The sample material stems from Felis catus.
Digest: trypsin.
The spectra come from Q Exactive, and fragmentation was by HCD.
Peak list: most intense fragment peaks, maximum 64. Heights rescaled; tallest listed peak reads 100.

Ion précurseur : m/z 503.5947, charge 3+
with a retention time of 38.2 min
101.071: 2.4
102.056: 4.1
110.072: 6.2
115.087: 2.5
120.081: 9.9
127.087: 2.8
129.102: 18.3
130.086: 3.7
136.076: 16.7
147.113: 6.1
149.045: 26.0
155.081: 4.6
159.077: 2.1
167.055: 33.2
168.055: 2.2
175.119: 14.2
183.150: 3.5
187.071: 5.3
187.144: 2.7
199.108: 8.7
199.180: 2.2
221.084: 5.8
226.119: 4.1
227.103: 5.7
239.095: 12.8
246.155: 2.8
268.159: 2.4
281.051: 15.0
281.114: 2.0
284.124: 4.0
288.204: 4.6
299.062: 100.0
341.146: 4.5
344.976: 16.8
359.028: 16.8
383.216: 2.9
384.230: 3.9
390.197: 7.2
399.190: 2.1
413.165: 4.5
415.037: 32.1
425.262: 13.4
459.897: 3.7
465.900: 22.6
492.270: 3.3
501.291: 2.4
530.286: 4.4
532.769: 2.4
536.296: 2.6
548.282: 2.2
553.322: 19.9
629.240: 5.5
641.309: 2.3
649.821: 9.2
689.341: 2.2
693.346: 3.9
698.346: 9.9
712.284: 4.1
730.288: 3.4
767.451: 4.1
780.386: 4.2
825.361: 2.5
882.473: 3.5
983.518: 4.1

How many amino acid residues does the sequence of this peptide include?
A total of 13 residues.

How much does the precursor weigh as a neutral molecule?
A neutral mass of 1507.762 Da follows from (m/z − 1.00728) × 3.

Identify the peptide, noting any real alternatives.
IPGEETDTIQHIR
Est. probability: 99%

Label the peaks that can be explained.
mz,ion
175.119,y1
288.204,y2
425.262,y3
553.322,y4
767.451,y6
384.230,y6^2
882.473,y7
492.270,y8^2
649.821,y11^2
698.346,y12^2
465.900,y12^3
536.296,y4-NH3
641.309,y11-NH3^2
689.341,y12-H2O^2
825.361,b8-H2O
183.150,a2
101.071,imm(Q)
102.056,imm(E)
110.072,imm(H)